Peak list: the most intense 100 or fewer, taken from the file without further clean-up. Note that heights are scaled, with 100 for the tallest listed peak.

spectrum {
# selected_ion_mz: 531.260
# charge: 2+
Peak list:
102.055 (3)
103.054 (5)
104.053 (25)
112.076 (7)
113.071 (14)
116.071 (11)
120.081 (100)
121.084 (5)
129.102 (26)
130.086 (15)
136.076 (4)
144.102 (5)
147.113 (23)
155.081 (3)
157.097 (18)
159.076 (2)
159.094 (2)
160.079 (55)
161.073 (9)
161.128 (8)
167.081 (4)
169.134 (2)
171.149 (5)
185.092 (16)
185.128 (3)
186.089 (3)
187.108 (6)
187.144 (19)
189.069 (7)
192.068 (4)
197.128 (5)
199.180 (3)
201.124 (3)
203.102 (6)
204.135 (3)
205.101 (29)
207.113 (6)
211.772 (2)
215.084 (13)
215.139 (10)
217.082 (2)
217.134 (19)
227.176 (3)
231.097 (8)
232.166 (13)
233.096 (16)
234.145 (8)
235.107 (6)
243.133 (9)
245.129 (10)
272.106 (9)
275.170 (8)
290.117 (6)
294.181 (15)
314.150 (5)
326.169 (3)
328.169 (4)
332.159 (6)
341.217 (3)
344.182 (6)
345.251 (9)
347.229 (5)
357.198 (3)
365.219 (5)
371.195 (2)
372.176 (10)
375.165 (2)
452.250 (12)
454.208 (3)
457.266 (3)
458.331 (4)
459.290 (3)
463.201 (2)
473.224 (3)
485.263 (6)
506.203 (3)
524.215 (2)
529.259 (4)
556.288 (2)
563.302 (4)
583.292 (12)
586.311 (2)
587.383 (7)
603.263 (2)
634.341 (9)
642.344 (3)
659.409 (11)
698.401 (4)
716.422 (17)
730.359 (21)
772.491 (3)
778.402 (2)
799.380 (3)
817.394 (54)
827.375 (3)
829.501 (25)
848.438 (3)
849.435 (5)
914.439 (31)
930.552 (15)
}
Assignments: 147.113 [y1 +K], 294.181 [y2 +F], 365.219 [y3 +A], 452.250 [y4 +S], 583.292 [y5 +M], 730.359 [y6 +F], 817.394 [y7 +S], 914.439 [y8 +P], 245.129 [b2 +FP], 332.159 [b3 +S], 129.102 [y1-H2O], 130.086 [y1-NH3], 799.380 [y7-H2O], 314.150 [b3-H2O], 217.134 [a2], 272.106 [int(MSA-H2O)], 290.117 [int(MSA)], 463.201 [int(PSFM)], 104.053 [imm. M], 120.081 [imm. F], 121.084 [imm. F iso1]
Best match: FPSFMSAFK
Estimated probability: 99%
Mods: none | Chemical formula: C52H72N10O12S | Calculated mass: 1060.5052 Da | Explained intensity: 42% | Cleavages seen: 8 of 8 | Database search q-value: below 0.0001 | Observed mass: 1060.505 Da | Residues the ladder does not order: none

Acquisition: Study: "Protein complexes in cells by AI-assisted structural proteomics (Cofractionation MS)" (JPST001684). In terms of species, the sample is from Bacillus subtilis subsp. subtilis str. 168. Sample conditions: strain: 168. The protease here was trypsin. The data come from Q Exactive.